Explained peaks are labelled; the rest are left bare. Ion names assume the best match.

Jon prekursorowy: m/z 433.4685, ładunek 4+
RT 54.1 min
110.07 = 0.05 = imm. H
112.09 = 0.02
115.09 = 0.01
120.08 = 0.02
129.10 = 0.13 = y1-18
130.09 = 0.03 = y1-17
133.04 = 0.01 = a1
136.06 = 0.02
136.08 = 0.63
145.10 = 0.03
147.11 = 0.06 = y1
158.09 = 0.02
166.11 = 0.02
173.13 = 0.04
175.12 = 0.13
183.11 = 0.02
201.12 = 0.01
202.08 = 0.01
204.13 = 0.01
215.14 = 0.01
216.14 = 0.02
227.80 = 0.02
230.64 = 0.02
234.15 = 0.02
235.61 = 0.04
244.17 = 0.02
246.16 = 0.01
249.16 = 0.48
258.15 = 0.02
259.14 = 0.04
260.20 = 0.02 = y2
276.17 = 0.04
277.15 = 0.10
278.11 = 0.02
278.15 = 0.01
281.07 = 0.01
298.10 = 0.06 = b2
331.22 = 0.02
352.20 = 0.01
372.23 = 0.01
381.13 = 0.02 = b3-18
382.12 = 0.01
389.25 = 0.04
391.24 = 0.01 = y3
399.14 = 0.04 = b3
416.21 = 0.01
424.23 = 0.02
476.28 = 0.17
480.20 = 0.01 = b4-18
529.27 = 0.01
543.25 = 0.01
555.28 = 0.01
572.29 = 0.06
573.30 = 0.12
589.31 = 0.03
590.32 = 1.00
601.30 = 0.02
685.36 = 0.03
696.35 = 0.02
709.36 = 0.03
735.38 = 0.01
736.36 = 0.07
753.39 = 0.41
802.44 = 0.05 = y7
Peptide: C[Carbamidomethyl]HTVESSKPNSLMLK [0.90]
Precursor error: -2.4 ppm; Explained intensity: 11%; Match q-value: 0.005; Protein: Motile sperm domain-containing protein 2 (Mospd2, Q9CWP6); Residues: 442-456; Measured neutral mass: 1729.845 Da

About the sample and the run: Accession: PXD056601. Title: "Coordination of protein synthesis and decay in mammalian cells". Source species: Mus musculus. Proteolysis: trypsin. How were the spectra acquired? On Orbitrap Exploris 480, using HCD.